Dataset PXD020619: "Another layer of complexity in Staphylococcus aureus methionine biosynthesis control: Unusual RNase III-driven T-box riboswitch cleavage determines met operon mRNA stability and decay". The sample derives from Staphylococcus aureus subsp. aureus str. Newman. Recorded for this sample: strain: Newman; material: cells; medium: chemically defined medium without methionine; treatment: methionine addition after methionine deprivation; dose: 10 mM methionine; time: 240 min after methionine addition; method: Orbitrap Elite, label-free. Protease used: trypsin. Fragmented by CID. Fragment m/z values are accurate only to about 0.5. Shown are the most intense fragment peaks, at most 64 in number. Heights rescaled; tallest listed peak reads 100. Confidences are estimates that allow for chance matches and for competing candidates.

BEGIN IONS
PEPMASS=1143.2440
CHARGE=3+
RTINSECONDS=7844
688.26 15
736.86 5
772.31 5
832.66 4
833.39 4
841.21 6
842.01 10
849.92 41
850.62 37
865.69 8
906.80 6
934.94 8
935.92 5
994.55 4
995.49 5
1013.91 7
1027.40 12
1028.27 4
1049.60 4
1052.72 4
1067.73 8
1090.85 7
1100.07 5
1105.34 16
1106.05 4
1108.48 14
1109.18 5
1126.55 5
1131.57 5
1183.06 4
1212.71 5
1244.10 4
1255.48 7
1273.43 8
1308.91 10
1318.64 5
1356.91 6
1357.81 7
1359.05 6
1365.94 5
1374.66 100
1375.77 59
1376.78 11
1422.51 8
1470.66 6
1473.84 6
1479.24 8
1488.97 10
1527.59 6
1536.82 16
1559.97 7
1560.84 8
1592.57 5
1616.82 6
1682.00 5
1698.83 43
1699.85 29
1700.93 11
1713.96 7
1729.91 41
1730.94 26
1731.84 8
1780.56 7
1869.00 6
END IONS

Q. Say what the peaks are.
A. y6 at 772.31 | y8 at 1049.60 | y11 at 1374.66 | y12 at 1473.84 | y14 at 1698.83 | y14^2+ at 849.92 | y16 at 1869.00 | y16^2+ at 934.94 | y19^2+ at 1108.48 | y23^2+ at 1308.91 | y26^2+ at 1479.24 | y29^3+ at 1105.34 | b11 at 1212.71 | b13 at 1488.97 | b15 at 1616.82 | b16 at 1729.91 | b9-18 at 994.55 | b9-17 at 995.49 | b12^2+ or y11^2+ at 688.26 | y18^2+ or b19^2+ at 1027.40 | y14 M+1 at 1699.85 | b16 M+1 at 1730.94

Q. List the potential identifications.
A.
- DLKDLNLAEEAYLAGLPQVPNNYNIYDHPK (high)

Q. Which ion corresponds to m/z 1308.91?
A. m/z 1308.91 is labelled y23^2+, which refers to the last 23 residues (AEEAYLAGLPQVPNNYNIYDHPK), charge 2+.

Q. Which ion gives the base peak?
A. m/z 1374.66: y11, the last 11 residues (PNNYNIYDHPK), charge 1+.

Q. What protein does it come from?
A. Penicillin binding protein 2 (pbpB, A0A0H3KCS5), residues 215 to 244.